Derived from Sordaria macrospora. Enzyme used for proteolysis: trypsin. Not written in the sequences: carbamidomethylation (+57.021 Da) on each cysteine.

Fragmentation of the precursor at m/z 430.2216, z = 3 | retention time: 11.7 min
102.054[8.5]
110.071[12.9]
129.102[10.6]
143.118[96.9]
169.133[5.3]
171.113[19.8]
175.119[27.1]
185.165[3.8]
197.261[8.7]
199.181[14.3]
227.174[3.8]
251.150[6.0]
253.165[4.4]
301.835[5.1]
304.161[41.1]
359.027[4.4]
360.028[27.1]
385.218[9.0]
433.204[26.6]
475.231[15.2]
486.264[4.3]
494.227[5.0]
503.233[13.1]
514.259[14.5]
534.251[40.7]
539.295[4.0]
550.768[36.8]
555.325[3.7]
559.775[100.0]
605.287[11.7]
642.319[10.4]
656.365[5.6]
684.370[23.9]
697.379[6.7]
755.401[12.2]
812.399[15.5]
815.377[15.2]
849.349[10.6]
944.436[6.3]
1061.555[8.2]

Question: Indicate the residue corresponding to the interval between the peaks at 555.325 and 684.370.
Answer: A residue mass of 129.043, that of glutamate (E), matches the observed gap of 129.045.

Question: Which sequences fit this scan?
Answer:
- GLIRDEATEER	99%

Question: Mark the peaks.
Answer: imm. E (102.054), a2 (143.118), b2 (171.113), y1 (175.119), int. LI-CO (199.181), int. LI (227.174), y2 (304.161), int. IRD (385.218), y3 (433.204), y8-H2O++ (494.227), y8++ (503.233), int. IRDE (514.259), y4 (534.251), y9-H2O++ (550.768), b5 (555.325), y9++ (559.775), y5 (605.287), b6 (684.370), b7 (755.401), y7 (849.349)

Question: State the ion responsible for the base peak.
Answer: The peak at m/z 559.775 belongs to y9++, i.e. the last 9 residues (IRDEATEER), charge 2+.

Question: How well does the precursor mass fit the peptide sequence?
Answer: Computed m/z 430.2212, giving +0.8 ppm error.

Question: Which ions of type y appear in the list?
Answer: y1, y2, y3, y4, y5, y7, y8 and y9.

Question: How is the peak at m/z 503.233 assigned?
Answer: The identity of the m/z 503.233 peak is y8++: the last 8 residues (RDEATEER), charge 2+.